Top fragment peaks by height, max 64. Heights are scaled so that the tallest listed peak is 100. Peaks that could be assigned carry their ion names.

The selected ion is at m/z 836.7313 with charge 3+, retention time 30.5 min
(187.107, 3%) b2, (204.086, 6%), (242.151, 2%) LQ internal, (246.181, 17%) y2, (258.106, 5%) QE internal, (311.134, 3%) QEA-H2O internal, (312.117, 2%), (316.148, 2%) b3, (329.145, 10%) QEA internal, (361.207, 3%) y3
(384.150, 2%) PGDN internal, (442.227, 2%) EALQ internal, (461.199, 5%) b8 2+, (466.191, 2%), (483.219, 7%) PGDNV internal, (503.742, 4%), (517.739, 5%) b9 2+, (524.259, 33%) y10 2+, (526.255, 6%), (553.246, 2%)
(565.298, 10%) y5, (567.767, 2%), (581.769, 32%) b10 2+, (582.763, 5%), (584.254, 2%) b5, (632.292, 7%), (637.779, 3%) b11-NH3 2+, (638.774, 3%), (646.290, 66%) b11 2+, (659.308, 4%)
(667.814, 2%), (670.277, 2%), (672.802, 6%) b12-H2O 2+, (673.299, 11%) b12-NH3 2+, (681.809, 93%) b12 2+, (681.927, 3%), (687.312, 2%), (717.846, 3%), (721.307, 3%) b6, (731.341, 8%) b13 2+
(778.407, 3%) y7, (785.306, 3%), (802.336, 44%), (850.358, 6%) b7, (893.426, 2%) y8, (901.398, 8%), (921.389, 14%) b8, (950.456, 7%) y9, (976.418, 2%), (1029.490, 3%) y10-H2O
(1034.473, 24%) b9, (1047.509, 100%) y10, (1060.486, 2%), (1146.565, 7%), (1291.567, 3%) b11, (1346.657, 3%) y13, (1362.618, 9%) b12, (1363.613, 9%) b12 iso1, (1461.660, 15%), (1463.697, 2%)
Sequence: SVEMHHEALQEAVPGDNVGFN(deam)VK, 99%
Modified residues: deamidation on N21
Monoisotopic mass: 2507.1751 Da
Share of listed intensity explained: 79%
Bonds covered: 17 of 22
Source protein: Elongation factor 1-alpha (NEZAVI_LOCUS14427, A0A9P0HRN9)
Protein positions: 291-313
Taxon: Nezara viridula
Measured neutral mass: 2507.172 Da

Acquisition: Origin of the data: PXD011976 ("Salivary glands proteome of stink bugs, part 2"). The sample material stems from Nezara viridula. Salivary glands from four mature females dissected, crushed and sonicated in extraction buffer; reduced, alkylated, cleaned up with a 2D Clean-Up Kit, digested in solution with trypsin; LC-MS/MS on Q Exactive Plus, positive ion mode. Recorded for this sample: material: salivary glands; sex and stage: mature female; extract: soluble protein extract, trypsin digest. Digestion protease: trypsin. MS/MS acquired on Q Exactive Plus.